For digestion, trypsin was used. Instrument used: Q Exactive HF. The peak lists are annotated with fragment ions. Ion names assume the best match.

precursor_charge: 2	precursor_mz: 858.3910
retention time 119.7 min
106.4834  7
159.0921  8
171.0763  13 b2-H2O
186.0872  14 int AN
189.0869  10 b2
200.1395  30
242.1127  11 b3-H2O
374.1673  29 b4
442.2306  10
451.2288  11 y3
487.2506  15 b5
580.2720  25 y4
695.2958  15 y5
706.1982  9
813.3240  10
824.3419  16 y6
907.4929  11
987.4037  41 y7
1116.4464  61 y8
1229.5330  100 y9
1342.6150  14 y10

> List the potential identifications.
- STANILEYEN(deam)EEFR: 99%

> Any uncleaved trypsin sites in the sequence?
There are none.

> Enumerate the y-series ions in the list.
y3, y4, y5, y6, y7, y8, y9 and y10.

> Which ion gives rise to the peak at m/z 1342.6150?
m/z: 1342.6150 | Ion: y10 | Description: the last 10 residues (ILEYENEEFR), charge 1+

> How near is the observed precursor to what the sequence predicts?
Calculation gives m/z 858.3916, hence an error of -0.7 ppm.